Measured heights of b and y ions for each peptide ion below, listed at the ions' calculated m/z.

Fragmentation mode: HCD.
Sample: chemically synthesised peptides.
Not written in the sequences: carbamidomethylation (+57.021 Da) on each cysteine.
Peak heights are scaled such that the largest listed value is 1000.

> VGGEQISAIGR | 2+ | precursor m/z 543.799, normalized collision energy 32
#1 moz=157.097 | i=120 | id=b2
#2 moz=175.119 | i=90 | id=y1
#3 moz=214.119 | i=130 | id=b3
#4 moz=232.140 | i=200 | id=y2
#5 moz=343.161 | i=90 | id=b4
#6 moz=345.224 | i=100 | id=y3
#7 moz=416.262 | i=160 | id=y4
#8 moz=471.220 | i=80 | id=b5
#9 moz=503.294 | i=1000 | id=y5
#10 moz=584.304 | i=20 | id=b6
#11 moz=616.378 | i=590 | id=y6
#12 moz=742.373 | i=20 | id=b8
#13 moz=744.436 | i=440 | id=y7
#14 moz=855.457 | i=20 | id=b9
#15 moz=873.479 | i=70 | id=y8
#16 moz=912.479 | i=10 | id=b10
#17 moz=930.500 | i=180 | id=y9
#18 moz=987.522 | i=460 | id=y10

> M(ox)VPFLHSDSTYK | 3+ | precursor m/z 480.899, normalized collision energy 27
#1 moz=147.113 | i=40 | id=y1
#2 moz=247.111 | i=100 | id=b2
#3 moz=310.176 | i=20 | id=y2
#4 moz=419.190 | i=30 | id=y7++
#5 moz=475.733 | i=40 | id=y8++
#6 moz=498.256 | i=30 | id=y4
#7 moz=549.267 | i=60 | id=y9++
#8 moz=597.793 | i=1000 | id=y10++
#9 moz=613.283 | i=20 | id=y5
#10 moz=647.327 | i=30 | id=y11++
#11 moz=700.315 | i=110 | id=y6
#12 moz=837.374 | i=90 | id=y7
#13 moz=950.458 | i=70 | id=y8
#14 moz=1097.526 | i=20 | id=y9

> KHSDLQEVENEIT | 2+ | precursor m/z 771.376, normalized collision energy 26
#1 moz=120.066 | i=20 | id=y1
#2 moz=233.150 | i=90 | id=y2
#3 moz=266.161 | i=40 | id=b2
#4 moz=353.193 | i=10 | id=b3
#5 moz=419.706 | i=20 | id=b7++
#6 moz=468.220 | i=30 | id=b4
#7 moz=469.241 | i=30 | id=b8++
#8 moz=533.762 | i=60 | id=b9++
#9 moz=581.304 | i=30 | id=b5
#10 moz=590.783 | i=160 | id=b10++
#11 moz=605.278 | i=10 | id=y5
#12 moz=655.305 | i=1000 | id=b11++
#13 moz=709.363 | i=50 | id=b6
#14 moz=711.847 | i=350 | id=b12++
#15 moz=838.405 | i=60 | id=b7
#16 moz=937.474 | i=100 | id=b8
#17 moz=1066.516 | i=70 | id=b9
#18 moz=1180.559 | i=30 | id=b10
#19 moz=1309.602 | i=60 | id=b11

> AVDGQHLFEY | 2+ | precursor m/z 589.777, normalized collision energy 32
#1 moz=171.113 | i=670 | id=b2
#2 moz=182.081 | i=1000 | id=y1
#3 moz=286.140 | i=70 | id=b3
#4 moz=311.124 | i=40 | id=y2
#5 moz=343.161 | i=20 | id=b4
#6 moz=608.279 | i=280 | id=b6
#7 moz=708.335 | i=230 | id=y5
#8 moz=721.363 | i=480 | id=b7
#9 moz=868.431 | i=320 | id=b8
#10 moz=893.415 | i=180 | id=y7
#11 moz=997.474 | i=360 | id=b9
#12 moz=1008.442 | i=650 | id=y8

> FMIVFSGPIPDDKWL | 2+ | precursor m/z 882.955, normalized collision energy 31
#1 moz=132.102 | i=20 | id=y1
#2 moz=279.116 | i=1000 | id=b2
#3 moz=318.181 | i=80 | id=y2
#4 moz=392.200 | i=570 | id=b3
#5 moz=446.276 | i=90 | id=y3
#6 moz=491.269 | i=140 | id=b4
#7 moz=492.263 | i=30 | id=y8++
#8 moz=561.303 | i=80 | id=y4
#9 moz=638.337 | i=40 | id=b5
#10 moz=676.330 | i=10 | id=y5
#11 moz=724.368 | i=20 | id=b13++
#12 moz=725.369 | i=20 | id=b6
#13 moz=773.383 | i=770 | id=y6
#14 moz=782.391 | i=30 | id=b7
#15 moz=879.443 | i=30 | id=b8
#16 moz=886.467 | i=10 | id=y7
#17 moz=983.520 | i=80 | id=y8
#18 moz=992.527 | i=40 | id=b9
#19 moz=1040.541 | i=170 | id=y9
#20 moz=1127.573 | i=190 | id=y10
#21 moz=1274.642 | i=210 | id=y11
#22 moz=1373.710 | i=120 | id=y12
#23 moz=1447.729 | i=10 | id=b13
#24 moz=1486.794 | i=60 | id=y13

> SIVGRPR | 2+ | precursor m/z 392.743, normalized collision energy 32
#1 moz=175.119 | i=533 | id=y1
#2 moz=201.123 | i=633 | id=b2
#3 moz=243.151 | i=83 | id=y4++
#4 moz=272.172 | i=333 | id=y2
#5 moz=292.685 | i=367 | id=y5++
#6 moz=300.192 | i=33 | id=b3
#7 moz=349.227 | i=217 | id=y6++
#8 moz=485.294 | i=483 | id=y4
#9 moz=513.314 | i=133 | id=b5
#10 moz=584.363 | i=1000 | id=y5
#11 moz=610.367 | i=67 | id=b6

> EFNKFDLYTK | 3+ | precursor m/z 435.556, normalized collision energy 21
#1 moz=147.113 | i=120 | id=y1
#2 moz=206.116 | i=90 | id=y3++
#3 moz=248.160 | i=400 | id=y2
#4 moz=262.658 | i=160 | id=y4++
#5 moz=277.118 | i=10 | id=b2
#6 moz=320.171 | i=30 | id=y5++
#7 moz=393.705 | i=90 | id=y6++
#8 moz=411.224 | i=1000 | id=y3
#9 moz=457.753 | i=220 | id=y7++
#10 moz=514.774 | i=480 | id=y8++
#11 moz=524.308 | i=560 | id=y4
#12 moz=588.308 | i=100 | id=y9++
#13 moz=639.335 | i=360 | id=y5
#14 moz=781.352 | i=20 | id=b6
#15 moz=786.403 | i=90 | id=y6

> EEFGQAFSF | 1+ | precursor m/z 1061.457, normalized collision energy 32
#1 moz=166.086 | i=115 | id=y1
#2 moz=253.118 | i=506 | id=y2
#3 moz=259.092 | i=1000 | id=b2
#4 moz=400.187 | i=80 | id=y3
#5 moz=406.161 | i=460 | id=b3
#6 moz=463.182 | i=161 | id=b4
#7 moz=591.241 | i=230 | id=b5
#8 moz=662.278 | i=529 | id=b6
#9 moz=809.346 | i=57 | id=b7

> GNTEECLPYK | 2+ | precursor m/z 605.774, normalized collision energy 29
#1 moz=147.113 | i=160 | id=y1
#2 moz=172.072 | i=290 | id=b2
#3 moz=273.119 | i=140 | id=b3
#4 moz=310.176 | i=120 | id=y2
#5 moz=402.162 | i=20 | id=b4
#6 moz=407.229 | i=1000 | id=y3
#7 moz=469.718 | i=10 | id=y7++
#8 moz=520.242 | i=50 | id=y8++
#9 moz=520.313 | i=140 | id=y4
#10 moz=680.344 | i=290 | id=y5
#11 moz=804.319 | i=10 | id=b7
#12 moz=809.386 | i=770 | id=y6
#13 moz=938.429 | i=480 | id=y7
#14 moz=1039.476 | i=290 | id=y8

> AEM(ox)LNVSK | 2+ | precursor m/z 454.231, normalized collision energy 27
#1 moz=147.113 | i=460 | id=y1
#2 moz=201.087 | i=540 | id=b2
#3 moz=234.145 | i=260 | id=y2
#4 moz=333.213 | i=60 | id=y3
#5 moz=348.122 | i=120 | id=b3
#6 moz=354.191 | i=190 | id=y6++
#7 moz=418.713 | i=130 | id=y7++
#8 moz=447.256 | i=150 | id=y4
#9 moz=560.340 | i=370 | id=y5
#10 moz=707.376 | i=1000 | id=y6
#11 moz=836.418 | i=40 | id=y7

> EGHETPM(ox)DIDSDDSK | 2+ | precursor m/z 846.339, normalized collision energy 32
#1 moz=147.113 | i=110 | id=y1
#2 moz=234.145 | i=520 | id=y2
#3 moz=324.130 | i=680 | id=b3
#4 moz=349.172 | i=190 | id=y3
#5 moz=453.173 | i=520 | id=b4
#6 moz=464.199 | i=40 | id=y4
#7 moz=551.231 | i=360 | id=y5
#8 moz=554.221 | i=770 | id=b5
#9 moz=666.258 | i=290 | id=y6
#10 moz=753.307 | i=330 | id=y13++
#11 moz=779.342 | i=220 | id=y7
#12 moz=781.817 | i=90 | id=y14++
#13 moz=894.369 | i=110 | id=y8
#14 moz=913.336 | i=50 | id=b8
#15 moz=1026.420 | i=30 | id=b9
#16 moz=1138.457 | i=1000 | id=y10
#17 moz=1141.447 | i=90 | id=b10
#18 moz=1239.505 | i=330 | id=y11
#19 moz=1368.547 | i=140 | id=y12
#20 moz=1458.533 | i=40 | id=b13

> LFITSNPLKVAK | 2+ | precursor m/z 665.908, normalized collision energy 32
#1 moz=147.113 | i=170 | id=y1
#2 moz=218.150 | i=160 | id=y2
#3 moz=261.160 | i=1000 | id=b2
#4 moz=317.218 | i=80 | id=y3
#5 moz=374.244 | i=90 | id=b3
#6 moz=428.766 | i=30 | id=y8++
#7 moz=445.313 | i=80 | id=y4
#8 moz=475.292 | i=60 | id=b4
#9 moz=479.290 | i=130 | id=y9++
#10 moz=535.832 | i=300 | id=y10++
#11 moz=558.397 | i=10 | id=y5
#12 moz=609.366 | i=170 | id=y11++
#13 moz=655.450 | i=300 | id=y6
#14 moz=676.366 | i=10 | id=b6
#15 moz=769.493 | i=130 | id=y7
#16 moz=856.525 | i=260 | id=y8
#17 moz=886.503 | i=20 | id=b8
#18 moz=957.573 | i=620 | id=y9
#19 moz=1014.598 | i=20 | id=b9
#20 moz=1070.657 | i=380 | id=y10
#21 moz=1113.667 | i=40 | id=b10
#22 moz=1184.704 | i=40 | id=b11
#23 moz=1217.725 | i=30 | id=y11

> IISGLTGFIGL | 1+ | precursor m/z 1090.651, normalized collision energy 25
#1 moz=227.175 | i=20 | id=b2
#2 moz=302.207 | i=50 | id=y3
#3 moz=371.229 | i=120 | id=b4
#4 moz=449.276 | i=20 | id=y4
#5 moz=484.313 | i=90 | id=b5
#6 moz=506.297 | i=10 | id=y5
#7 moz=585.361 | i=110 | id=b6
#8 moz=607.345 | i=100 | id=y6
#9 moz=642.382 | i=180 | id=b7
#10 moz=720.429 | i=90 | id=y7
#11 moz=777.451 | i=20 | id=y8
#12 moz=789.451 | i=1000 | id=b8
#13 moz=864.483 | i=70 | id=y9
#14 moz=902.535 | i=340 | id=b9
#15 moz=959.556 | i=530 | id=b10
#16 moz=977.567 | i=50 | id=y10